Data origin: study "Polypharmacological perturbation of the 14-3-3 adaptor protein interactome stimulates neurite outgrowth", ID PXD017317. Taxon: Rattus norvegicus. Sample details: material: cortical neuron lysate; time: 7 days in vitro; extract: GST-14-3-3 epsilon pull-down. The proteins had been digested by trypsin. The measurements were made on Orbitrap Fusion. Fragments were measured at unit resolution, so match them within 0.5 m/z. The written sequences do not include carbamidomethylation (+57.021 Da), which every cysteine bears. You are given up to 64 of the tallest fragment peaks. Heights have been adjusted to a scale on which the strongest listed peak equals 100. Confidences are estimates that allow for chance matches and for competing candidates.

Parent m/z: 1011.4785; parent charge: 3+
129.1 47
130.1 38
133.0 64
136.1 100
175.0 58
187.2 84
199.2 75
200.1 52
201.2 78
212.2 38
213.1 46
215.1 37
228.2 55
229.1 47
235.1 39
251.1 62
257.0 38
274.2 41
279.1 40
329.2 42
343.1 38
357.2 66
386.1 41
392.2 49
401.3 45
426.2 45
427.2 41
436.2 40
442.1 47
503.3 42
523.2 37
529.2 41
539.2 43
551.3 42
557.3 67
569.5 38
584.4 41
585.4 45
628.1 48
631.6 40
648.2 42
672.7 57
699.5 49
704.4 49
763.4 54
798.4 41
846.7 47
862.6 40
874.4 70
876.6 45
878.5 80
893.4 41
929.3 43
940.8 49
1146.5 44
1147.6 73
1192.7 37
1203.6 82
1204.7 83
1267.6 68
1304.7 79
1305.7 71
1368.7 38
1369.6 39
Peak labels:
* 175.0 = y1 +R
* 274.2 = y2 +V
* 763.4 = y6
* 862.6 = y7 +V
* 1267.6 = y11
* 1368.7 = y12 +T
* 357.2 = b3 +VEQ
* 557.3 = b5 +AE
* 704.4 = b6 +F
* 1147.6 = b10
* 201.2 = a2
* 329.2 = a3
* 136.1 = imm. Y
* 1369.6 = y12 13C
Best candidate: VEQAEFSELNLAAYVTGGCMVDM[+15.9949]QVVR
Estimated confidence: 99%
Precursor mass error: +1.6 ppm
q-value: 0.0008
Protein match: Synapsin-3 (Syn3, O70441)
Residues: 121-147
Organism: Rattus norvegicus
Observed mass: 3031.414 Da
Order not fixed by the main ion series: V1-Q3, A4-E5, S7-N10, L11-V15, G17-M20, D22-V25